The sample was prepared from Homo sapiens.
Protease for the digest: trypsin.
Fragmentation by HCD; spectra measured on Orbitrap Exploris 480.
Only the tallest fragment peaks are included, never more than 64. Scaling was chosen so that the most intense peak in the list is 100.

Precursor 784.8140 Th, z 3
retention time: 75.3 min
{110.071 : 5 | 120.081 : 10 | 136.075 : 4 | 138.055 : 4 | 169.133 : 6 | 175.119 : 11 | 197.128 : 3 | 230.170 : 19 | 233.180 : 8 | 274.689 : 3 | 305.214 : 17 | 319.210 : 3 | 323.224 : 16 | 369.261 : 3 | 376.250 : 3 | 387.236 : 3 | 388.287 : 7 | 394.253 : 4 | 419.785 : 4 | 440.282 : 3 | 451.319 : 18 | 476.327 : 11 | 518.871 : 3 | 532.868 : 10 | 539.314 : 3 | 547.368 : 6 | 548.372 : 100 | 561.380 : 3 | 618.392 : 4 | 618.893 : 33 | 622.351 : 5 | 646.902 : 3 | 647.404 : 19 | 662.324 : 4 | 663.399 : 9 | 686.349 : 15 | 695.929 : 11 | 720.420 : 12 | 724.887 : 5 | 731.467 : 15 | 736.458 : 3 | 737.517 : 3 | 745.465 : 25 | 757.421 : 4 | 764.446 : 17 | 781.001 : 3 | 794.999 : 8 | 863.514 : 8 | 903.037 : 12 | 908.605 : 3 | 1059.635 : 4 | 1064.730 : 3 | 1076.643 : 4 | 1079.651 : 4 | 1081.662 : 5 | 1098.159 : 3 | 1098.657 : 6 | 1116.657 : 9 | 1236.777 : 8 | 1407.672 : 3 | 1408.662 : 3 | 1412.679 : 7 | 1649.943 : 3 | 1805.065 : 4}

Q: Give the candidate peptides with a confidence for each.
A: [TMTpro]-K[TMTpro]TLLGDGPVVTDPK[TMTpro] (99%)

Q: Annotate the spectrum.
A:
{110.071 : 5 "?" | 120.081 : 10 "?" | 136.075 : 4 "?" | 138.055 : 4 "?" | 169.133 : 6 "internal PV-CO" | 175.119 : 11 "?" | 197.128 : 3 "internal PV" | 230.170 : 19 "?" | 233.180 : 8 "?" | 274.689 : 3 "y2^2" | 305.214 : 17 "tag ion" | 319.210 : 3 "?" | 323.224 : 16 "?" | 369.261 : 3 "b1^2" | 376.250 : 3 "?" | 387.236 : 3 "?" | 388.287 : 7 "?" | 394.253 : 4 "?" | 419.785 : 4 "b2^2" | 440.282 : 3 "?" | 451.319 : 18 "y1" | 476.327 : 11 "b3^2" | 518.871 : 3 "?" | 532.868 : 10 "b4^2" | 539.314 : 3 "y13^3" | 547.368 : 6 "?" | 548.372 : 100 "y2" | 561.380 : 3 "b5^2" | 618.392 : 4 "?" | 618.893 : 33 "b6^2" | 622.351 : 5 "?" | 646.902 : 3 "?" | 647.404 : 19 "b7^2" | 662.324 : 4 "?" | 663.399 : 9 "y3" | 686.349 : 15 "?" | 695.929 : 11 "b8^2" | 720.420 : 12 "?" | 724.887 : 5 "?" | 731.467 : 15 "?" | 736.458 : 3 "b9-H2O^2" | 737.517 : 3 "b1" | 745.465 : 25 "b9^2" | 757.421 : 4 "?" | 764.446 : 17 "y4" | 781.001 : 3 "?" | 794.999 : 8 "b10^2" | 863.514 : 8 "y5" | 903.037 : 12 "b12^2" | 908.605 : 3 "?" | 1059.635 : 4 "y7" | 1064.730 : 3 "b4" | 1076.643 : 4 "?" | 1079.651 : 4 "?" | 1081.662 : 5 "?" | 1098.159 : 3 "?" | 1098.657 : 6 "?" | 1116.657 : 9 "y8" | 1236.777 : 8 "b6" | 1407.672 : 3 "?" | 1408.662 : 3 "?" | 1412.679 : 7 "?" | 1649.943 : 3 "?" | 1805.065 : 4 "b12"}